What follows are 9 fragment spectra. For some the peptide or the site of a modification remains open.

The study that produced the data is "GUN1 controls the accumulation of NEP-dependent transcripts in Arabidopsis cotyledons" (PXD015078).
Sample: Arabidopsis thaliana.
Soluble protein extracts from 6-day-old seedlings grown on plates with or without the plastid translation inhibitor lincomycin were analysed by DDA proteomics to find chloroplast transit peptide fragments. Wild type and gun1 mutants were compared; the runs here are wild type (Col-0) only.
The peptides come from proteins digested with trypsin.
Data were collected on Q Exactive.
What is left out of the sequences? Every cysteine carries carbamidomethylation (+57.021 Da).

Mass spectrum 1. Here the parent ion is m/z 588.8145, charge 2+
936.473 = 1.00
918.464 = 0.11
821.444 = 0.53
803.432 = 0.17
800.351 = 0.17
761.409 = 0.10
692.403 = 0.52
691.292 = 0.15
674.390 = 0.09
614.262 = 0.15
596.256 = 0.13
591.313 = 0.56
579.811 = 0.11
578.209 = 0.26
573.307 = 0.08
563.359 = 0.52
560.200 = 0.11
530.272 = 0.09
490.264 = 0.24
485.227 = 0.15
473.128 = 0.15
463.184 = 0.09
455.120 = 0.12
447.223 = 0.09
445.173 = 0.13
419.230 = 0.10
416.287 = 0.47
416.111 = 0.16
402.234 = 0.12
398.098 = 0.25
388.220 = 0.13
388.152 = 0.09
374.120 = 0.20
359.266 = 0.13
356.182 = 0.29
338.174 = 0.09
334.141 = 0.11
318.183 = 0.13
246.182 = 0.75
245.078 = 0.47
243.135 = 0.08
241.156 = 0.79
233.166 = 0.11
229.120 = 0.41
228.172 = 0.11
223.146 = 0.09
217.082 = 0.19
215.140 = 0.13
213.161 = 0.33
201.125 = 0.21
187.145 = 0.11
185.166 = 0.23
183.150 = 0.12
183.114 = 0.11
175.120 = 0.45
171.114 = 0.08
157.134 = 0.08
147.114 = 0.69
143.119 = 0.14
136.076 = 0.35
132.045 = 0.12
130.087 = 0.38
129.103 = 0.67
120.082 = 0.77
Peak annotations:
immonium F 120.082
y1-H2O 129.103
y1-NH3 130.087
internal GI-CO 143.119
y1 147.114
internal GI 171.114
internal LD-CO 201.125
a2 213.161
internal DE-CO 217.082
b2-H2O 223.146
y2-H2O 228.172
internal LD 229.120
b2 241.156
internal DE 245.078
y2 246.182
internal FGI 318.183
internal EFG 334.141
b3-H2O 338.174
b3 356.182
y3 359.266
internal DEE 374.120
y4 416.287
internal EFGI 447.223
internal EEFG 463.184
b4 485.227
y5 563.359
p-H2O^2 579.811
b5-H2O 596.256
b5 614.262
y6-H2O 674.390
y6 692.403
b7-H2O 800.351
y7-H2O 803.432
y7 821.444
y8-H2O 918.464
y8 936.473
Peptide: [+27.9949]-VLDEEFGIVK
P(correct): 90%
PTMs: formylation on the N-terminus
Elemental formula: C54H85N11O18
Theoretical neutral mass: 1175.6074 Da
Precursor mass error: +6.0 ppm
Matched intensity: 71%
Cleavages seen: 8 of 9
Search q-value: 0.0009
Neutral mass: 1175.614 Da
Order not shown by the fragments: V1-L2

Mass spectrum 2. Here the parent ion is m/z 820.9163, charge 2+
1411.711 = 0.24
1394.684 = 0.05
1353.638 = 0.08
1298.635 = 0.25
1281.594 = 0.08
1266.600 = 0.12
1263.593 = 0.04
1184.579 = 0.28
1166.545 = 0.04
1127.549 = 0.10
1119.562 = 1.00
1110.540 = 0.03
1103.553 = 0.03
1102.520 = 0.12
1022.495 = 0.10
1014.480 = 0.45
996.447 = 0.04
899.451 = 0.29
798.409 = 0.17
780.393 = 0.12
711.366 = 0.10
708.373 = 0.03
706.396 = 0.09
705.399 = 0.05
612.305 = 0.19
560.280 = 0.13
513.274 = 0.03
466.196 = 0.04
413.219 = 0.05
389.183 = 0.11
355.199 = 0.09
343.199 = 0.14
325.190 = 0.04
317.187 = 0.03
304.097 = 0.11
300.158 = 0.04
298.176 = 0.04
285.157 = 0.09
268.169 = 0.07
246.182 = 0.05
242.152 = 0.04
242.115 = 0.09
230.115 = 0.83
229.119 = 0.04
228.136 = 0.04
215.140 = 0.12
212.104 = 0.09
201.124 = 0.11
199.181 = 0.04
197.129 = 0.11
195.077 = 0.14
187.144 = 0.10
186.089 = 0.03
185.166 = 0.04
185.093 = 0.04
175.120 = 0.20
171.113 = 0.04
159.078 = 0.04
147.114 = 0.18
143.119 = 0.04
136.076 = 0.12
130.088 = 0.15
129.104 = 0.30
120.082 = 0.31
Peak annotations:
y1-H2O 129.104
y1-NH3 130.088
internal GL-CO 143.119
y1 147.114
internal GL 171.113
internal LD-CO 201.124
b2-H2O 212.104
internal LN 228.136
internal LD 229.119
b2 230.115
internal QL 242.152
y2 246.182
internal LNG 285.157
b3-H2O 325.190
b3 343.199
internal QLNG 413.219
y6 612.305
y7 711.366
y8-H2O 780.393
y8 798.409
y9 899.451
y10-H2O 996.447
y10 1014.480
y11-NH3 1110.540
y11 1127.549
b12-NH3 1166.545
y12 1184.579
b13-NH3 1263.593
y13-NH3 1281.594
y13 1298.635
y14-NH3 1394.684
y14 1411.711
Peptide: TQLNGLDTSVN[-17.0265]GPDVK
P(correct): 70%
Lower-ranked matches: other, probability 30%
Neutral mass: 1639.818 Da

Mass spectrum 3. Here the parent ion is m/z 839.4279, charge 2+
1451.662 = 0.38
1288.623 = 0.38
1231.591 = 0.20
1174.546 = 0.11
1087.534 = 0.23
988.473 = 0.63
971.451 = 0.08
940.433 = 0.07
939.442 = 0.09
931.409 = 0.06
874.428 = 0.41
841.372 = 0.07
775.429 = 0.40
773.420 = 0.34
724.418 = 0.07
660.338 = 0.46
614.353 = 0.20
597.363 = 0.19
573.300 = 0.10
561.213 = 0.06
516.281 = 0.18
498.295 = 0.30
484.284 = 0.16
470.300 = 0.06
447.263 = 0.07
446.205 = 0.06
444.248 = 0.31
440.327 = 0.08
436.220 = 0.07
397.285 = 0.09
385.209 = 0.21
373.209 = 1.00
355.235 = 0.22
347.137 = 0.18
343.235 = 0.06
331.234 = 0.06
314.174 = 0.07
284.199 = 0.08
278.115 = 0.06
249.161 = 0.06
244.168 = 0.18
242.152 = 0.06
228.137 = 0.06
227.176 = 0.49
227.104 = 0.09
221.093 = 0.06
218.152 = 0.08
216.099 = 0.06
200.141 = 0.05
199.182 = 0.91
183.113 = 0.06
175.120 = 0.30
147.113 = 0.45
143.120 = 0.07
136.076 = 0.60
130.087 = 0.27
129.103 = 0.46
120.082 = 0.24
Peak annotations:
y1-H2O 129.103
y1-NH3 130.087
immonium Y 136.076
y1 147.113
a2 199.182
y2-H2O 200.141
y2 218.152
internal YG 221.093
b2 227.176
internal YGG 278.115
internal AEL 314.174
y3 331.234
internal AELA 385.209
b4 447.263
b6-H2O 573.300
y9 874.428
y10-NH3 971.451
y10 988.473
y11 1087.534
y13 1231.591
y14 1288.623
y15 1451.662
Peptide: IIYGGSVNGGNS[+27.9949]AELAK
P(correct): 80%
Lower-ranked matches: other, probability 20%
Neutral mass: 1676.841 Da

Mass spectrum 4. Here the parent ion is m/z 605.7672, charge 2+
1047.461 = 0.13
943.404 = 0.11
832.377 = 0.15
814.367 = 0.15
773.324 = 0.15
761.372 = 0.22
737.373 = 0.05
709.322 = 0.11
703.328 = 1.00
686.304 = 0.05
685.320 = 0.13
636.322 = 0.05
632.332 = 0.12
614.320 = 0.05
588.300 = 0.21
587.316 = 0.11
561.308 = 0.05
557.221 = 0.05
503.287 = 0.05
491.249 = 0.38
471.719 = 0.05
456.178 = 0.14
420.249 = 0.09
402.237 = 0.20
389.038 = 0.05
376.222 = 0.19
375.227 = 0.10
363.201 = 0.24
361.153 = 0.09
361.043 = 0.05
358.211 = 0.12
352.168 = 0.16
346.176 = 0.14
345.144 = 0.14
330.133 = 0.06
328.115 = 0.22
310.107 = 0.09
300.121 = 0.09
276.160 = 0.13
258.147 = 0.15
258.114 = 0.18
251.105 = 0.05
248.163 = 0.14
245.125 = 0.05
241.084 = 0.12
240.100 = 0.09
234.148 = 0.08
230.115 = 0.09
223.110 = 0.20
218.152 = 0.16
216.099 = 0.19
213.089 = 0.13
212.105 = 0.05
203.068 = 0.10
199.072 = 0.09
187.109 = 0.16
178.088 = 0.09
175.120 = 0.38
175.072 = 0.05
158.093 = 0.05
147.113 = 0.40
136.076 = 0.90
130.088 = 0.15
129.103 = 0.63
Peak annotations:
y1-H2O 129.103
y1-NH3 130.088
immonium Y 136.076
y1 147.113
internal QT-H2O 212.105
internal PD 213.089
internal SQ 216.099
a2 223.110
internal QT 230.115
y2 248.163
b2 251.105
internal PDN[+0.9840] 328.115
internal SQE 345.144
y6^2 352.168
y3-H2O 358.211
b3-H2O 361.153
y3 376.222
internal PDN[+0.9840]Q 456.178
y8-H2O^2 471.719
y4 491.249
internal PDN[+0.9840]QT 557.221
y6-H2O 685.320
y6-NH3 686.304
y6 703.328
y7-H2O 814.367
y7 832.377
y8-NH3 943.404
y9 1047.461
Peptide: YSQEPDN[+0.9840]QTK
P(correct): 99%
PTMs: deamidation on N7
Elemental formula: C50H75N13O22
Theoretical neutral mass: 1209.5150 Da
Precursor mass error: +4.0 ppm
Matched intensity: 60%
Cleavages seen: 8 of 9
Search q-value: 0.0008
Neutral mass: 1209.520 Da
Order not shown by the fragments: P5-D6

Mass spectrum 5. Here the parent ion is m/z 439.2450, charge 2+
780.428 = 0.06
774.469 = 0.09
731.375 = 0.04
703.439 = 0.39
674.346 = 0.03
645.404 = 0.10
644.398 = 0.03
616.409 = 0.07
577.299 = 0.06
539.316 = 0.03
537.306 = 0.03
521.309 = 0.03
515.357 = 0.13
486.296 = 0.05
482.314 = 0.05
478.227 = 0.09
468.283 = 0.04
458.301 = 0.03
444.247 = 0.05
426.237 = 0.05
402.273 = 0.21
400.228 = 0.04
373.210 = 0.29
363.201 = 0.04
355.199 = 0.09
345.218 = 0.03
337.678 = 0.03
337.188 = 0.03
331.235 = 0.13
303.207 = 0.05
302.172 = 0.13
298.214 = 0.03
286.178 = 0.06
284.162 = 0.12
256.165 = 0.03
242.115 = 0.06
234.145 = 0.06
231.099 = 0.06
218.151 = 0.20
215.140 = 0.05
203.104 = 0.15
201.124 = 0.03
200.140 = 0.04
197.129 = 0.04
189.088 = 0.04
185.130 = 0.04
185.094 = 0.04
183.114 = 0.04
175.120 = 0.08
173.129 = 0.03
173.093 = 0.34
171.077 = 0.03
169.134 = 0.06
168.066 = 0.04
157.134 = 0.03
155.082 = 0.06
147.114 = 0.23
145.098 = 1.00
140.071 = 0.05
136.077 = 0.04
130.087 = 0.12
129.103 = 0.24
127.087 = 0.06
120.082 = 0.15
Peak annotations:
immonium F 120.082
a2 127.087
y1-H2O 129.103
y1-NH3 130.087
y1 147.114
b2 155.082
y2 234.145
b3 242.115
y5 537.306
b8 731.375
y8 780.428
Peptide: PGSVGFVSK
P(correct): 80%
Lower-ranked matches: other, probability 20%
Neutral mass: 876.475 Da

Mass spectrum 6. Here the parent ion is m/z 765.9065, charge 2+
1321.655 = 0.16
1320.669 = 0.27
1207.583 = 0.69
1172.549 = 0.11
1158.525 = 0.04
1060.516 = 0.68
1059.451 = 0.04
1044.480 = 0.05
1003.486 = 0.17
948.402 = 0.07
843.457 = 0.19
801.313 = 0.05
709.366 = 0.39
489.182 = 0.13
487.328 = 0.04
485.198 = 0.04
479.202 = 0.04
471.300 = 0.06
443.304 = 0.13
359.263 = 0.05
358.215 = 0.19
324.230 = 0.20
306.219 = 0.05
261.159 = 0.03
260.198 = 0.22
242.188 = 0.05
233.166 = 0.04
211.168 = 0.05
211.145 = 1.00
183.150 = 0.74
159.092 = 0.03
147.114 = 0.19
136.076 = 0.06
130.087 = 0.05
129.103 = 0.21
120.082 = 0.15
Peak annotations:
immonium F 120.082
y1-H2O 129.103
y1-NH3 130.087
y1 147.114
a2 183.150
b2 211.145
internal LF-CO 233.166
y2-H2O 242.188
y2 260.198
internal LF 261.159
b3-H2O 306.219
b3 324.230
internal PLF 358.215
y3 359.263
a4 443.304
b4 471.300
y4 487.328
y13^2 709.366
y8 843.457
y9 1003.486
b10 1044.480
y10 1060.516
b11 1172.549
y11 1207.583
y12 1320.669
Peptide: LPLFGCTD[-18.0106]SAQVLK
P(correct): 35%
Lower-ranked matches: LPLFGCTDS[-18.0106]AQVLK, probability 25%; LPLFGCT[-18.0106]DSAQVLK, probability 25%
Neutral mass: 1529.798 Da

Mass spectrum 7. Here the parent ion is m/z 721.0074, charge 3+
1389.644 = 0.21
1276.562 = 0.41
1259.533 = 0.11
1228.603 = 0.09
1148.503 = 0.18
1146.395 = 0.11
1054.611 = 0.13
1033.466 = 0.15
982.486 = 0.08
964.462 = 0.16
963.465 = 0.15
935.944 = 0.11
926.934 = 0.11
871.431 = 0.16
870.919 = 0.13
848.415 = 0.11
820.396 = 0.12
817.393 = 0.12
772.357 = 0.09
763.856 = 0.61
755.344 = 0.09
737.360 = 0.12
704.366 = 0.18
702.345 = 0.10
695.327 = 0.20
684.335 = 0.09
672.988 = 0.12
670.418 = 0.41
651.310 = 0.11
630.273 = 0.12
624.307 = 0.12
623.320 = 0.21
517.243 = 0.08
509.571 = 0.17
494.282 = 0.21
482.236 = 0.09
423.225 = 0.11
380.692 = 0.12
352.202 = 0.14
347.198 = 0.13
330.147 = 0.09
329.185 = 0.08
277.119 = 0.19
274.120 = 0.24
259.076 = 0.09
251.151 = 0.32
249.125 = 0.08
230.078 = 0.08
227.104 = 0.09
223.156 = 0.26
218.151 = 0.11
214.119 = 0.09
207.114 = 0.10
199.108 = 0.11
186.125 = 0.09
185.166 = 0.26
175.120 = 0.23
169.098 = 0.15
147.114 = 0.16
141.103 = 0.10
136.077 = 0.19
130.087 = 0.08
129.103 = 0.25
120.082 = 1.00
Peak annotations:
immonium F 120.082
y1 175.120
internal IH-CO 223.156
internal FE-CO 249.125
internal IH 251.151
b3-H2O 274.120
internal FE 277.119
y3 347.198
internal TIH 352.202
y6^2 380.692
y4 494.282
y9^2 517.243
y5 623.320
y11-NH3^2 630.273
y17^3 672.988
y12^2 695.327
y13-NH3^2 755.344
y13^2 763.856
b7 772.357
y7 817.393
y14^2 820.396
y15^2 870.919
y16-NH3^2 926.934
y9 1033.466
y10 1148.503
y11-NH3 1259.533
y11 1276.562
y12 1389.644
Peptide: GSFETIHIQDS[+27.9949]TGHEFATR
P(correct): 65%
Lower-ranked matches: GSFETIHIQDST[+27.9949]GHEFATR, probability 25%
Neutral mass: 2160.000 Da

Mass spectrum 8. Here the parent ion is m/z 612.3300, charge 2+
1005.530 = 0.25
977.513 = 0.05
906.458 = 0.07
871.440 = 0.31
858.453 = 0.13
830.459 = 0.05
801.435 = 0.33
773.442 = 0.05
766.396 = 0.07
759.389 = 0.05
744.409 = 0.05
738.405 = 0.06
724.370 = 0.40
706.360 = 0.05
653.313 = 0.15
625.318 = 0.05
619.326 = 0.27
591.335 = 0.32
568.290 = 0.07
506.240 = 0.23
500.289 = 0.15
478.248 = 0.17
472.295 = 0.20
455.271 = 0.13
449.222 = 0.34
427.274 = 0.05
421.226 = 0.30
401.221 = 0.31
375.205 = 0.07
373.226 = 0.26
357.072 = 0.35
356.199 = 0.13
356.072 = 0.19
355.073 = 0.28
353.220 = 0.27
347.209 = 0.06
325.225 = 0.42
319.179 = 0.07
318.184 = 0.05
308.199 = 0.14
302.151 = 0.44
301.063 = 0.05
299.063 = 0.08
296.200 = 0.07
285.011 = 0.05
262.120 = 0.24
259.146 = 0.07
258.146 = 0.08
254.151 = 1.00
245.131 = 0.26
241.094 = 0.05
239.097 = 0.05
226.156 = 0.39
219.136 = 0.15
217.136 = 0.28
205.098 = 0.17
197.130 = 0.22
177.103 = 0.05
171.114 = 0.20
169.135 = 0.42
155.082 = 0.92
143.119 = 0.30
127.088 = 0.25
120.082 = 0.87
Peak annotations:
immonium F 120.082
a2 127.088
internal GL-CO 143.119
b2 155.082
internal PV-CO 169.135
internal GL 171.114
internal FG-CO 177.103
internal PV 197.130
internal FG 205.098
internal FP-CO 217.136
y2 219.136
a3 226.156
internal FP 245.131
b3 254.151
y3-H2O 258.146
internal GFG 262.120
internal PVV 296.200
internal PFG 302.151
internal FGL 318.184
a4 325.225
b4 353.220
internal GFGL 375.205
internal FPFG 449.222
a5 472.295
b5 500.289
internal PFGFG 506.240
internal PFGFGL 619.326
y7-H2O 706.360
y7 724.370
b7 744.409
a8 773.442
b8 801.435
y8 871.440
b10 1005.530
Peptide: GPVVFPFGFGLS
P(correct): 99%
PTMs: none
Elemental formula: C62H86N12O14
Theoretical neutral mass: 1222.6386 Da
Precursor mass error: +5.6 ppm
Matched intensity: 72%
Cleavages seen: 7 of 11
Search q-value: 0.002
Neutral mass: 1222.645 Da
Order not shown by the fragments: G1-P2, P6-F7, F9-G10, L11-S12

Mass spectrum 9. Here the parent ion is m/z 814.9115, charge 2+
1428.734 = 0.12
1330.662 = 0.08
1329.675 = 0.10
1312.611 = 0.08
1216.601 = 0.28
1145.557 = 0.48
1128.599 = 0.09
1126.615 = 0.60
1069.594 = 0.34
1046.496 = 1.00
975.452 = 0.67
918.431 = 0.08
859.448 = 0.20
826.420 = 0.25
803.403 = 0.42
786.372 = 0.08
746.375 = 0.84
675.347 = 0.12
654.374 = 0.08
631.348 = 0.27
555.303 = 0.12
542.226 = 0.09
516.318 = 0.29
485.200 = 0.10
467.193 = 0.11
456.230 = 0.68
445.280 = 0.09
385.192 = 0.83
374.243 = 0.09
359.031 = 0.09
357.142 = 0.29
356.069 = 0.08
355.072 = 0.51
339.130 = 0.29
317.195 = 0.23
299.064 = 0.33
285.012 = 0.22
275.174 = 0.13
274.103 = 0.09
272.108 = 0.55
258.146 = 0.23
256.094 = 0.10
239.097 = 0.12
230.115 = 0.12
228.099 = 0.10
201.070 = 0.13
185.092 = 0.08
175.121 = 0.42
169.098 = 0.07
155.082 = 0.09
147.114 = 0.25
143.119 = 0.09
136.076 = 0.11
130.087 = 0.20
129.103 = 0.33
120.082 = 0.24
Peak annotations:
y1-H2O 129.103
y1-NH3 130.087
y1 147.114
b3-H2O 256.094
y2-NH3 258.146
b3 274.103
y2 275.174
b4-H2O 357.142
y3 374.243
y4 445.280
b5-H2O 485.200
y5 516.318
b6-H2O 542.226
y11-NH3^2 555.303
y6 631.348
y7 746.375
y8 859.448
y10 1069.594
y11 1126.615
Peptide: DGTTQGPLIN[+0.9840]DAAVQK
P(correct): 99%
PTMs: deamidation on N10
Elemental formula: C68H113N19O27
Theoretical neutral mass: 1627.8053 Da
Precursor mass error: +1.9 ppm
Matched intensity: 33%
Cleavages seen: 11 of 15
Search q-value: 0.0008
Neutral mass: 1627.808 Da
Order not shown by the fragments: D1-T3, T4-Q5, P7-L8